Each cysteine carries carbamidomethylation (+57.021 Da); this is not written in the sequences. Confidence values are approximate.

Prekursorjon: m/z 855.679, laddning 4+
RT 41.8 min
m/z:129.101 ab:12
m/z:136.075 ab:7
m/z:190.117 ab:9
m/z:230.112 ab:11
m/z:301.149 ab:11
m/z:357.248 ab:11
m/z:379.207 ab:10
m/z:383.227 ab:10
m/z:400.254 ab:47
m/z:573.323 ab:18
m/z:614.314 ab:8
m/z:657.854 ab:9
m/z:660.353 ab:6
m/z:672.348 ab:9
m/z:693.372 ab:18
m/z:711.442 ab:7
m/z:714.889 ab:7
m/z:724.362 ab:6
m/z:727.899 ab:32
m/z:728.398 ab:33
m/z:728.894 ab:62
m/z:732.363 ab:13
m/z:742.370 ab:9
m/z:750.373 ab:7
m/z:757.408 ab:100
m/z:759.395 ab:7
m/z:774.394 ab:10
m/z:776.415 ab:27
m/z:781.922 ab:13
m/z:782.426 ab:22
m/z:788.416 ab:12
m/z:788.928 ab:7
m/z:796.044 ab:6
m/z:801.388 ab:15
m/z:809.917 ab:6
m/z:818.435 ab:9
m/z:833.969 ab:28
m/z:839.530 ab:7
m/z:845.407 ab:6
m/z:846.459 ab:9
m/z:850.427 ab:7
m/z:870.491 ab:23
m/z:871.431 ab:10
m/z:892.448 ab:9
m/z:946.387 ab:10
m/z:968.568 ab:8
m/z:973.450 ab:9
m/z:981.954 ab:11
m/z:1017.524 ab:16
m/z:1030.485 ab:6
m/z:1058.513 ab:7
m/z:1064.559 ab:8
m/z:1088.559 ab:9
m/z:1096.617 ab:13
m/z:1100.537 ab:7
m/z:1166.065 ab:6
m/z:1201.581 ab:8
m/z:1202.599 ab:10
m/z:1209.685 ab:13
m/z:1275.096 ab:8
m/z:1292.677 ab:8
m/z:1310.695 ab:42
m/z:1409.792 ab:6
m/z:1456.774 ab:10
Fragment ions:
757.408 → y(7)
728.894 → b(14)++
870.491 → y(8)
573.323 → y(5)
693.372 → b(13)++
1017.524 → y(9)
801.388 → b(24)+++
1096.617 → b(10)
129.101 → y(1)-H2O
981.954 → y(19)++
1202.599 → y(11)
1456.774 → b(14)
379.207 → y(7)++
973.450 → y(19)-NH3++
657.854 → b(12)++
892.448 → b(17)++
190.117 → b(4)-NH3++
1088.559 → y(10)
1201.581 → b(24)++
1275.096 → b(25)++
1058.513 → b(21)++
1100.537 → b(22)-NH3++
660.353 → y(6)
724.362 → y(14)++
1166.065 → b(23)++
Peptide call: LPGKVNTKEEFAAAPN(deam)DTSSGTNAM(ox)LPSPESLK at M+1
How sure: fairly high, 90%
Competing matches: n/a
Mods: deamidation on N16 and oxidation on M25
Chemical formula: C146H236N38O54S
Theoretical neutral mass: 3417.6610 Da
Explained intensity: 45%
Bonds covered: 14 of 32
Source protein: SWI/SNF chromatin-remodeling complex subunit SNF5 (SNF5, P18480)
Residues: 791-823
Protein's organism: Saccharomyces cerevisiae
Measured neutral mass: 3418.687 Da (M+1 peak)

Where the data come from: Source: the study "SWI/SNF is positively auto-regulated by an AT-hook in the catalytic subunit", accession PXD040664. Sample source (organism): Saccharomyces cerevisiae. The study examines how the AT-hook in the catalytic subunit Snf2 regulates yeast SWI/SNF chromatin remodeling activity. Here, purified yeast SWI/SNF bound to nucleosomes was chemically crosslinked and analysed by crosslinking mass spectrometry to map contacts of the AT-hook with the SnAC and ATPase domains and with histones. FLAG-purified SWI/SNF with 29N59 nucleosomes and Gal4-VP16, BS3 crosslinked, TCA precipitated, reduced, alkylated, trypsin digested, C18 desalted, strong cation exchange fractionated; LTQ Orbitrap Elite; pLink and Nexus crosslink search. The sample: material: purified SWI/SNF complex bound to nucleosomes; treatment: BS3 crosslinking; dose: 115 uM BS3; time: 2 h crosslinking. Proteins were cut into peptides with trypsin. Fragmentation: HCD; instrument: LTQ Orbitrap Elite.